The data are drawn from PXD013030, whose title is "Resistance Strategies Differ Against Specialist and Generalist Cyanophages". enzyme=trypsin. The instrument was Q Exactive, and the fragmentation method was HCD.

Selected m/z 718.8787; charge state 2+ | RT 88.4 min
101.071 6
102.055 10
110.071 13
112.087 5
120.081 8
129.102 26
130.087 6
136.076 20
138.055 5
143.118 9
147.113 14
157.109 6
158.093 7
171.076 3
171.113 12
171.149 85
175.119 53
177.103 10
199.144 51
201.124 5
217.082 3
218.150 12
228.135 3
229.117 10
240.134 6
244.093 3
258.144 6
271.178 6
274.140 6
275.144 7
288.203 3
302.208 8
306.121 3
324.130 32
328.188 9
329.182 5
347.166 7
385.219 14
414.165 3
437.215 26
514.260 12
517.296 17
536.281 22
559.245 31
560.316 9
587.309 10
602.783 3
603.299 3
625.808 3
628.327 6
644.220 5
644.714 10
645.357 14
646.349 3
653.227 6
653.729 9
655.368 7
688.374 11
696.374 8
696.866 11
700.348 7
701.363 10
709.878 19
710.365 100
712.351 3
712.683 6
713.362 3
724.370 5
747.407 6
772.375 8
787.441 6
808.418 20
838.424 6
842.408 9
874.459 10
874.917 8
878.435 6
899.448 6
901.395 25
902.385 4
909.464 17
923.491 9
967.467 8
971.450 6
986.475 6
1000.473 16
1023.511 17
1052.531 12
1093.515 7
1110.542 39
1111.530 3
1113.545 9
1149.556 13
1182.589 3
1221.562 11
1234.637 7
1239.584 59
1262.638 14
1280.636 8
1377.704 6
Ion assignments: 101.071 = Q immonium | 102.055 = E immonium | 112.087 = R-17 immonium | 136.076 = Y immonium | 157.109 = y1-18 | 158.093 = y1-17 | 175.119 = y1 | 240.134 = internal VTG-18 | 258.144 = internal VTG | 271.178 = y2-17 | 288.203 = y2 | 329.182 = internal QVT | 385.219 = b3 | 514.260 = b4 | 696.374 = y6 | 709.878 = prec-18(2+) | 710.365 = prec-17(2+) | 724.370 = b6-17 | 899.448 = b8 | 923.491 = y8 | 986.475 = b9 | 1052.531 = y9 | 1149.556 = b10 | 1234.637 = a11 | 1262.638 = b11 | 1280.636 = y11
Proposed sequence: RVEEQVTGSYLR [0.99]
Elemental formula: C61H101N19O21
Calculated monoisotopic mass: 1435.7419 Da
Precursor error: +0.6 ppm
Precursor neutral mass: 1435.743 Da